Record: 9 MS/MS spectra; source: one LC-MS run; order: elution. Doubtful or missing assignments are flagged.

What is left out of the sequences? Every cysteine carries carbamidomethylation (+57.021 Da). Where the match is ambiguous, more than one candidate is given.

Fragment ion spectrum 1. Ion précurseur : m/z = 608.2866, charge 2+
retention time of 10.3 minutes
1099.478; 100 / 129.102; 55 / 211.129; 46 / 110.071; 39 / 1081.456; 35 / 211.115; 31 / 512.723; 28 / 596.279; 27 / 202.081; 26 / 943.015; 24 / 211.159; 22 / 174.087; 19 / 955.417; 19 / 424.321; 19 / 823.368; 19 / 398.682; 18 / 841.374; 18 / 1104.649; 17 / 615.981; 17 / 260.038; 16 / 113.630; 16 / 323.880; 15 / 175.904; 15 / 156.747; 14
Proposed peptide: no confident match
Observed mass: 1214.559 Da

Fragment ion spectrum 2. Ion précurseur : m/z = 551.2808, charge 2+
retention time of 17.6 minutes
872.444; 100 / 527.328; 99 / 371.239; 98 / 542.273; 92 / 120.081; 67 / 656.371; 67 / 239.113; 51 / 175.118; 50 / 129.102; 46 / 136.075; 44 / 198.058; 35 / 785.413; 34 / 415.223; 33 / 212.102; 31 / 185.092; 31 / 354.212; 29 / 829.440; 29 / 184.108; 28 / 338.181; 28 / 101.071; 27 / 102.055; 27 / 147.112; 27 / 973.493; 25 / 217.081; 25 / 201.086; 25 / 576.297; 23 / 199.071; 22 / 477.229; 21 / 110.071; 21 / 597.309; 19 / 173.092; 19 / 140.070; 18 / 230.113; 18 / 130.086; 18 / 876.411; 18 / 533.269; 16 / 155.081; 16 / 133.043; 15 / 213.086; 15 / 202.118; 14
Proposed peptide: unassigned
Observed mass: 1100.547 Da

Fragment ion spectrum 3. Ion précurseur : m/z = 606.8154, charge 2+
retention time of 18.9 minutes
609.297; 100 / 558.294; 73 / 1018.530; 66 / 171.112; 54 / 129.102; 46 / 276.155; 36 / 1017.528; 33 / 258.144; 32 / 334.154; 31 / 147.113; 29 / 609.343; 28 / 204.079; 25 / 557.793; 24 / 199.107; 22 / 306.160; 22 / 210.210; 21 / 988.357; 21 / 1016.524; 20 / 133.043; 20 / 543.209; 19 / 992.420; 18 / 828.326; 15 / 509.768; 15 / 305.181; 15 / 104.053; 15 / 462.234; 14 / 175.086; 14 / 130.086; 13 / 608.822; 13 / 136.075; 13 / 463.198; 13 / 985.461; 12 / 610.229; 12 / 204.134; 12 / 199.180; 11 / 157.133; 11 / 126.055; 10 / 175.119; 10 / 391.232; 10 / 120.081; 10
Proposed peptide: no confident match
Observed mass: 1211.616 Da

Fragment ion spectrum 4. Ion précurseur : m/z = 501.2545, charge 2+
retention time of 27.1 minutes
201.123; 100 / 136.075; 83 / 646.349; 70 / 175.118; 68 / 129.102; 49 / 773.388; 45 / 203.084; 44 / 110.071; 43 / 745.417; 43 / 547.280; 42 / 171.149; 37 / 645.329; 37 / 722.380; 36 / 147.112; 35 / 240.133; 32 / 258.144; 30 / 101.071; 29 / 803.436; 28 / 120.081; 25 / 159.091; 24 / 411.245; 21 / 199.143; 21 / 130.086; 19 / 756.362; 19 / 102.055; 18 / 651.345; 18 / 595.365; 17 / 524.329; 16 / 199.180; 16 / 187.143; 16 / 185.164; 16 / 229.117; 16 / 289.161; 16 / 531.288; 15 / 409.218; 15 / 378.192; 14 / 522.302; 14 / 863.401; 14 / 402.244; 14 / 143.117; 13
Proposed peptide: DIQNELNR
How sure: 98%
Elemental formula: C40H68N14O16
Share of listed intensity explained: 32%
Observed mass: 1000.494 Da
Fragment matches: 175.118 y1 | 289.161 y2 | 402.244 y3 | 531.288 y4 | 645.329 y5 | 773.388 y6 | 229.117 b2 | 756.362 y6-NH3 | 378.192 y6-H2O++ | 201.123 a2 | 101.071 immonium Q | 102.055 immonium E
Likely interfering peptide: ASVVVGDVTR/2 at m/z 501.78, with 258.144 b3 | 547.280 y5 | 646.349 y6 | 745.417 y7

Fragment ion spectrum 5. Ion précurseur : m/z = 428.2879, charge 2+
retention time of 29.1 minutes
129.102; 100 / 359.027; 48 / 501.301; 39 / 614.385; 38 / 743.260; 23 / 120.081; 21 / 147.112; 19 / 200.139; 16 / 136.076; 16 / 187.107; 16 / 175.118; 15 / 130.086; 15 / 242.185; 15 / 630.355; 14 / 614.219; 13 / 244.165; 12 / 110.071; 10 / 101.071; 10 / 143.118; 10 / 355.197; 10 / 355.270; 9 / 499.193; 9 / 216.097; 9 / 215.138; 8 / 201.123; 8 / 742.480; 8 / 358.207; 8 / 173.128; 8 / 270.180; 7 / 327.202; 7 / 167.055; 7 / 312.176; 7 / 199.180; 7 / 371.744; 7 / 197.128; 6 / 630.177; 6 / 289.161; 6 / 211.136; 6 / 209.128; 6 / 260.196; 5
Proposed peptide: LKLPSGIK
How sure: 95%
Elemental formula: C40H74N10O10
Share of listed intensity explained: 45%
Observed mass: 854.561 Da
Fragment matches: 147.112 y1 | 260.196 y2 | 501.301 y5 | 614.385 y6 | 742.480 y7 | 371.744 y7++ | 242.185 b2 | 355.270 b3 | 270.180 b5++ | 129.102 y1-H2O | 130.086 y1-NH3 | 355.197 internal LPSG

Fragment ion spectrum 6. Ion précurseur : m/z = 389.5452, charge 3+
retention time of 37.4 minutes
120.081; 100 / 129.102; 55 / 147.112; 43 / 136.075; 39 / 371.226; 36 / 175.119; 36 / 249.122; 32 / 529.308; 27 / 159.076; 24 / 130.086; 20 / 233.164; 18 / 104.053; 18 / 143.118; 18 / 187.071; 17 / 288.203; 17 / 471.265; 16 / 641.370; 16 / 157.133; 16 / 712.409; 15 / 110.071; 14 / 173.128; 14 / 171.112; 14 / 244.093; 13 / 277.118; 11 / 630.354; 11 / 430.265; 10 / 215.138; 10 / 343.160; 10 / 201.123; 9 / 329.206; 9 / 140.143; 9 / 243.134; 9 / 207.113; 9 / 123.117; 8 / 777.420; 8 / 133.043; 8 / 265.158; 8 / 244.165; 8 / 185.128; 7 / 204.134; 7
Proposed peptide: LFEFTPERK
How sure: 85%
Elemental formula: C55H83N13O15
Share of listed intensity explained: 38%
Observed mass: 1165.614 Da
Fragment matches: 147.112 y1 | 529.308 y4 | 265.158 y4++ | 630.354 y5 | 777.420 y6 | 129.102 y1-H2O | 130.086 y1-NH3 | 233.164 a2 | 120.081 immonium F

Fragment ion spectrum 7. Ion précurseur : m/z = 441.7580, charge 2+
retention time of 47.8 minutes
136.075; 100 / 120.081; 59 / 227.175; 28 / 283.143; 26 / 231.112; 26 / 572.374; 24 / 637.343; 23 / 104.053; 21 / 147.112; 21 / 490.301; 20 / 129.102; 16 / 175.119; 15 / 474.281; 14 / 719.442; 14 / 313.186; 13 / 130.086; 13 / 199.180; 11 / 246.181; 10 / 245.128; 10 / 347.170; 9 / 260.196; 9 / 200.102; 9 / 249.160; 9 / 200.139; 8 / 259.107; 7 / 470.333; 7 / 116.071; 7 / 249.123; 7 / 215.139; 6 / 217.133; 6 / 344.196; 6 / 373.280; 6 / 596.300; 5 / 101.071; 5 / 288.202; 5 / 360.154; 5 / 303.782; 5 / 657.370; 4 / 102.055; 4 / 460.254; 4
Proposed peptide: YFAQLLK
How sure: 85%
Elemental formula: C44H67N9O10
Share of listed intensity explained: 61%
Observed mass: 881.501 Da
Fragment matches: 147.112 y1 | 260.196 y2 | 373.280 y3 | 572.374 y5 | 719.442 y6 | 129.102 y1-H2O | 130.086 y1-NH3 | 283.143 a2 | 199.180 internal LL-CO | 200.102 internal AQ | 227.175 internal LL | 313.186 internal AQL | 347.170 internal FAQ | 460.254 internal FAQL | 101.071 immonium Q | 120.081 immonium F | 136.075 immonium Y

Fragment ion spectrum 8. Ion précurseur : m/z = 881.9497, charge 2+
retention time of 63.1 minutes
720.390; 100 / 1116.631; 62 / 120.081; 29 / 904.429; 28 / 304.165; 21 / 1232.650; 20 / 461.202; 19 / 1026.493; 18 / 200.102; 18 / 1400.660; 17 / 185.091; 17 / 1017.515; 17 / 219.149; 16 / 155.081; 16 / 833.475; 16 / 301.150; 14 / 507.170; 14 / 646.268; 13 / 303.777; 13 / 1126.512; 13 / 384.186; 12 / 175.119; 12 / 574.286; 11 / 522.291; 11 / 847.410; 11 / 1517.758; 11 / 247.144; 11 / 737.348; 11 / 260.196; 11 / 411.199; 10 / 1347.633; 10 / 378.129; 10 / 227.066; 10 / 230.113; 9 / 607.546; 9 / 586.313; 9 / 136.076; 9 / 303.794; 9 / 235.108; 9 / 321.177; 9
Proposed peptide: unknown
Observed mass: 1761.885 Da

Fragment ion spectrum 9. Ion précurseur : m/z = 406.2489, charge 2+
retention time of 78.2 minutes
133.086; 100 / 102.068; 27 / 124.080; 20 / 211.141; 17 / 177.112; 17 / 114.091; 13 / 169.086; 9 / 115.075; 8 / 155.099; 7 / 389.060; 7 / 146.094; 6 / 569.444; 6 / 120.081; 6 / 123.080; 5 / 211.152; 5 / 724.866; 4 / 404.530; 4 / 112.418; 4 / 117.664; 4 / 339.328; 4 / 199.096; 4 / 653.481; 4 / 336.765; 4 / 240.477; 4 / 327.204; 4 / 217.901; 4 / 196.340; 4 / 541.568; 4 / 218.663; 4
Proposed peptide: not identified
Observed mass: 810.483 Da

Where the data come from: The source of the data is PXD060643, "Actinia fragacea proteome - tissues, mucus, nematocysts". The sample is from Actinia fragacea. Experimental condition: material: nematocysts; extract: SDT buffer protein extract, trypsin digest. The proteins underwent trypsin digestion. Measurements were performed with Q Exactive HF as the instrument.